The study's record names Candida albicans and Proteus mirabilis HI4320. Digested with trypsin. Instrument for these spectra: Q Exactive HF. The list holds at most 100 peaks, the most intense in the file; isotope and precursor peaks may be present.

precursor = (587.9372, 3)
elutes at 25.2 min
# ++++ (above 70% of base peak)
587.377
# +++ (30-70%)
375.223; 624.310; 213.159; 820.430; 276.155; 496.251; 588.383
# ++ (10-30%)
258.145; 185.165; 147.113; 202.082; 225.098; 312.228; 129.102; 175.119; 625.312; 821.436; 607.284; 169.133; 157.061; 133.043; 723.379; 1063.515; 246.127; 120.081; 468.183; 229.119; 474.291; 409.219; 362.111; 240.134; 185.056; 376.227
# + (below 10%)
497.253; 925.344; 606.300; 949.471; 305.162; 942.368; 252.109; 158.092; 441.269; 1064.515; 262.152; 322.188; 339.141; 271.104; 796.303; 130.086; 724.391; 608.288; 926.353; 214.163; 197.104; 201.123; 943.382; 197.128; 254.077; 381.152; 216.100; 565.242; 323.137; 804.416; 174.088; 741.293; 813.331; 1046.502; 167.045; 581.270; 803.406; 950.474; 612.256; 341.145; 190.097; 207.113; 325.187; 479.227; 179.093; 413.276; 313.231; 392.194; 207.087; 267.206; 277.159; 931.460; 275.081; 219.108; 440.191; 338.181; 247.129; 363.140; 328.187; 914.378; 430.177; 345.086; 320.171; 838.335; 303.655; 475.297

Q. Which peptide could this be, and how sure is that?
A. SNC(cam)ISHNEPVQSSFR 0.99

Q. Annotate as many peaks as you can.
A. 175.119: y1 +R, 322.188: y2 +F, 409.219: y3 +S, 496.251: y4 +S, 624.310: y5 +Q, 723.379: y6 +V, 820.430: y7 +P, 949.471: y8 +E, 1063.515: y9 +N, 202.082: b2 +SN, 362.111: b3 +C(cam), 813.331: b7, 942.368: b8 +E, 158.092: y1-NH3, 305.162: y2-NH3, 392.194: y3-NH3, 479.227: y4-NH3, 606.300: y5-H2O, 607.284: y5-NH3, 303.655: y5-H2O^2, 803.406: y7-NH3, 931.460: y8-H2O, 185.056: b2-NH3, 345.086: b3-NH3, 341.145: b6-H2O^2, 796.303: b7-NH3, 925.344: b8-NH3, 174.088: a2, 914.378: a8, 320.171: int ISH-H2O, 325.187: int PVQ, 338.181: int ISH, 339.141: int SHN, 363.140: int HNE-H2O, 381.152: int HNE, 468.183: int SHNE, 120.081: immonium F, 133.043: immonium C(cam), 497.253: y4 isotope, 608.288: y5-NH3 isotope, 625.312: y5 isotope, 821.436: y7 isotope, 926.353: b8-NH3 isotope, 950.474: y8 isotope, 1064.515: y9 isotope

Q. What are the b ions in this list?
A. b2, b3, b7 and b8.

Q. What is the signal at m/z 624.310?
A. m/z 624.310 corresponds to y5, i.e. the last 5 residues (QSSFR), charge 1+.

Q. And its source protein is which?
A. Aspartate carbamoyltransferase regulatory chain (pyrI, B4F2M1, Proteus mirabilis), residues 112 to 126.